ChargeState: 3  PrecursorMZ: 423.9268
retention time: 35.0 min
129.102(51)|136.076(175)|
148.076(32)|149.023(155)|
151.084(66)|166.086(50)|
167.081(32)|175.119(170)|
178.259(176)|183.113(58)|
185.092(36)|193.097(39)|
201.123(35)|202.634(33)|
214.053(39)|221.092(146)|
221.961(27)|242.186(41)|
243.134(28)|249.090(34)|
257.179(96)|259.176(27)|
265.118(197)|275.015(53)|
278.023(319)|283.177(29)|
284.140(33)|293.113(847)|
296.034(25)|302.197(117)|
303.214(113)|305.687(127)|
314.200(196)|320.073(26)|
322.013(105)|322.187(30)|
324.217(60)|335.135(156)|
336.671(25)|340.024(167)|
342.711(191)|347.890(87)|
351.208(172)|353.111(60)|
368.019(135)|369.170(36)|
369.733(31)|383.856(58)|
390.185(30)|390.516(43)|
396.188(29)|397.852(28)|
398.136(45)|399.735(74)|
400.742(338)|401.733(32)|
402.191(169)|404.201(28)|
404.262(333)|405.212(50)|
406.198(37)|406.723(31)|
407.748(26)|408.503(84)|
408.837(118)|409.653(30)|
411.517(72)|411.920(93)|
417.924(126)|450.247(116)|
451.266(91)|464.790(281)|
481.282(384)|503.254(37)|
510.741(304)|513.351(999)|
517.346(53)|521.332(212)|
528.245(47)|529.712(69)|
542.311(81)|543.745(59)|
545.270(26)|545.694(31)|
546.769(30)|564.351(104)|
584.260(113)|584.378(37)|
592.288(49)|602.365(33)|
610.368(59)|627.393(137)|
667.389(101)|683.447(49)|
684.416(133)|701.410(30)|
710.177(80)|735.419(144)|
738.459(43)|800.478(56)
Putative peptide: EVIKPWITKR
How sure: 99%
Lower-ranked matches: none
Mods: none; Matched intensity: 19%; Backbone bonds with an ion: 7 of 9; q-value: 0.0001; Residues the ladder does not order: E1-V2, P5-W6
Peaks accounted for:
m/z 175.119: y1
m/z 201.123: a2
m/z 202.634: y3^2+
m/z 259.176: y4^2+
m/z 303.214: y2
m/z 347.890: y8^3+
m/z 400.742: y6^2+
m/z 404.262: y3
m/z 417.924: precursor-H2O^3+
m/z 464.790: y7^2+
m/z 517.346: y4
m/z 521.332: y8^2+
m/z 735.419: b6-H2O
m/z 800.478: y6

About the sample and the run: The sample material stems from Homo sapiens. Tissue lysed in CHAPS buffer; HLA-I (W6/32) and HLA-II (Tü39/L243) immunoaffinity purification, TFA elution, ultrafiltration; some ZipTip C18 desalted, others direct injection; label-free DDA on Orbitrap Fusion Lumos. The peptides were measured without protease digestion. Fragmentation by CID; spectra measured on Orbitrap Fusion Lumos.